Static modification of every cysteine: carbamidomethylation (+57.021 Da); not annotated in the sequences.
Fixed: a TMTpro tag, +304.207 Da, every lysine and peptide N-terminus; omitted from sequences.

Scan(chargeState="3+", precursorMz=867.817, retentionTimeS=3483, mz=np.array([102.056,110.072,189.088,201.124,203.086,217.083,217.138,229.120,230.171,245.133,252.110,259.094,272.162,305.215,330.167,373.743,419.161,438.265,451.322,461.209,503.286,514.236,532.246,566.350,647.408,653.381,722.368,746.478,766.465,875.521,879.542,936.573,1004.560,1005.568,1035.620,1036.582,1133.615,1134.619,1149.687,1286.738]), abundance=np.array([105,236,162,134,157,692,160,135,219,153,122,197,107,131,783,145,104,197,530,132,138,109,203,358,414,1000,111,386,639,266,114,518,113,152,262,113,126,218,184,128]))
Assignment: VLQTEENPLLPDEKPDR - 0.60 / YSLRELHLSFTQGFWRTR - 0.10 / something else - 0.30
Observed mass: 2600.429 Da
Annotation (top candidate): 746.478 is b4 | 875.521 is b5 | 1004.560 is b6 | 102.056 is immonium E | 305.215 is cleaved tag

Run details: The biological material was derived from Mus musculus. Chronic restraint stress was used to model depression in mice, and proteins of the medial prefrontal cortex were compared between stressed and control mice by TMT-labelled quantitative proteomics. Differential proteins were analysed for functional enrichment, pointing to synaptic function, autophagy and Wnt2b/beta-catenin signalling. Sample details: material: medial prefrontal cortex. Digestion: trypsin. Analysis was carried out on Orbitrap Fusion Lumos.